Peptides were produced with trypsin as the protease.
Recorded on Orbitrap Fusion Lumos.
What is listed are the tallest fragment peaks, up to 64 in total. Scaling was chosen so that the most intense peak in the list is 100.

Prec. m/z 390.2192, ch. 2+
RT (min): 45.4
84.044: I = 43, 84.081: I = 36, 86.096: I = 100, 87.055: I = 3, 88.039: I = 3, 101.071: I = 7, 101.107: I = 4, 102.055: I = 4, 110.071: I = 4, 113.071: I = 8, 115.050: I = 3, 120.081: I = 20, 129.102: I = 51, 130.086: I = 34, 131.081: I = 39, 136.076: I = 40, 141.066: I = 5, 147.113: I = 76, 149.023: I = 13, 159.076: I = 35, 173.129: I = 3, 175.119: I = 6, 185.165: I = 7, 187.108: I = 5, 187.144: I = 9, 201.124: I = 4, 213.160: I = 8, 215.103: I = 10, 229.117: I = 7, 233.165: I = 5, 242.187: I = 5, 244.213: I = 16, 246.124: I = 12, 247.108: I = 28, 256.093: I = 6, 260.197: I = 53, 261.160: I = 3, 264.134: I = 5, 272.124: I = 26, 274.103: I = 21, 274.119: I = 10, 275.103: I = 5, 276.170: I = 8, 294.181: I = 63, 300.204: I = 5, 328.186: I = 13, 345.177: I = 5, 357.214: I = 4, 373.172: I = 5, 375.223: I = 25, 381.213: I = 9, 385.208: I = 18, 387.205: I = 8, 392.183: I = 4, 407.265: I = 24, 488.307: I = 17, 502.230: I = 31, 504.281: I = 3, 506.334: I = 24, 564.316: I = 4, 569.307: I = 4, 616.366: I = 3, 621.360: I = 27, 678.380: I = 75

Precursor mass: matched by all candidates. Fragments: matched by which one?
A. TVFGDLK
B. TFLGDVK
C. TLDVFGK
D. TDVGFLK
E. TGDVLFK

Choice E, TGDVLFK. b and y ions matched: 5 for A, 2 for B, 2 for C, 5 for D and 9 for E.

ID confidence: 99%
Annotation: 84.081 = K-NH3 immonium; 86.096 = L/I immonium; 88.039 = D immonium; 101.107 = K immonium; 120.081 = F immonium; 129.102 = y1-H2O; 130.086 = y1-NH3; 131.081 = a2; 141.066 = b2-H2O; 147.113 = y1; 159.076 = b2; 185.165 = int(VL-CO); 187.108 = int(DV-CO); 213.160 = int(VL); 215.103 = int(DV); 233.165 = int(LF-CO); 256.093 = b3-H2O; 261.160 = int(LF); 272.124 = int(GDV); 274.103 = b3; 276.170 = y2-H2O; 294.181 = y2; 328.186 = int(DVL); 345.177 = a4; 373.172 = b4; 381.213 = p-H2O 2+; 385.208 = int(GDVL); 407.265 = y3; 506.334 = y4; 621.360 = y5; 678.380 = y6